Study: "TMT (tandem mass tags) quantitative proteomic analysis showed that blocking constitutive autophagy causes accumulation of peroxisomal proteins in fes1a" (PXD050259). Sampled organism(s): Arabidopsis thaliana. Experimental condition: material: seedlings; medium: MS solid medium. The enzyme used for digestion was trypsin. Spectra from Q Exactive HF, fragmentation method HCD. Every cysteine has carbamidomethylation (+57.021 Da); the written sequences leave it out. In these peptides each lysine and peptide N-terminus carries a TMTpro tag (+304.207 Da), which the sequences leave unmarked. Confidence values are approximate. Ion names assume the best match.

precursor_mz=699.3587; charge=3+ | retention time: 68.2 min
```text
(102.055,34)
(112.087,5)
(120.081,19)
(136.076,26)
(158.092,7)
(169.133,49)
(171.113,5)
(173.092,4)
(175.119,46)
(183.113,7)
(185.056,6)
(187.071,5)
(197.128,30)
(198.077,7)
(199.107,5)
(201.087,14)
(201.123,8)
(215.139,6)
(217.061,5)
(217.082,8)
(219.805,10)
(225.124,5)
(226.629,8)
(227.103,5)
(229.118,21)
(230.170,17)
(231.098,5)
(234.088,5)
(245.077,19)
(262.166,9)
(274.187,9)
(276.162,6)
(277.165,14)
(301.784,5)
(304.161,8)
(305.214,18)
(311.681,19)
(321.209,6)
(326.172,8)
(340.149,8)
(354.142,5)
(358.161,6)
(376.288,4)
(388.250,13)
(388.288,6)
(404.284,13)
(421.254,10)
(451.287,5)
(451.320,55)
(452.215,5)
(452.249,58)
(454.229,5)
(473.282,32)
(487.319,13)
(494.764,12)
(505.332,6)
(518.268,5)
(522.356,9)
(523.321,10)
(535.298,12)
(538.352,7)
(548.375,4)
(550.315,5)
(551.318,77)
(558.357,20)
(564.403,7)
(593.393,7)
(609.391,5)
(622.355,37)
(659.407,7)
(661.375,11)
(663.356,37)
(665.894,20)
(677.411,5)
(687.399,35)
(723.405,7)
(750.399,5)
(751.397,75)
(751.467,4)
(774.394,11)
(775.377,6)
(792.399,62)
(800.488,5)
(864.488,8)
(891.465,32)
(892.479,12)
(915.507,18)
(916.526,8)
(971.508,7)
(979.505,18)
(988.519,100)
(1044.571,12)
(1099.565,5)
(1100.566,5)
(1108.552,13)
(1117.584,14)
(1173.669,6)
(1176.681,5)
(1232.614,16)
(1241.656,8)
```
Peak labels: y1 +R (175.119), y2 +V (274.187), y3 +F (421.254), y4 +N (535.298), y5 +Q (663.356), y6 +E (792.399), y7 +V (891.465), y8 +P (988.519), y8++ (494.764), b1 +M(ox) (452.249), b2 +V (551.318), b3 +A (622.355), b4 +E (751.397), b5 +L (864.488), b6 +D (979.505), b7 +E (1108.552), y1-NH3 (158.092), y4-NH3 (518.268), y6-H2O (774.394), y6-NH3 (775.377), b2-CH4SO (487.319), b3-CH4SO (558.357), b4-CH4SO (687.399), b5-CH4SO (800.488), b6-CH4SO (915.507), a2 (523.321), a4 (723.405), internal PV-CO (169.133), internal VA (171.113), internal AE-CO (173.092), internal PV (197.128), internal EP-CO (199.107), internal AE (201.087), internal LD-CO (201.123), internal DE-CO (217.082), internal EP (227.103), internal LD (229.118), internal DE (245.077), internal EPV (326.172), internal ELD-H2O (340.149), internal ELD (358.161), internal PVEQ (454.229), E immonium (102.055), R-NH3 immonium (112.087), F immonium (120.081), tag ion (305.214)
Best match: M(ox)VAELDEPVEQNFVR
Reliability: confident, 99%
Chemical formula: C85[13C]7H147N21[15N]2O30S; Mass error: -1.8 ppm; Measured neutral mass: 2095.054 Da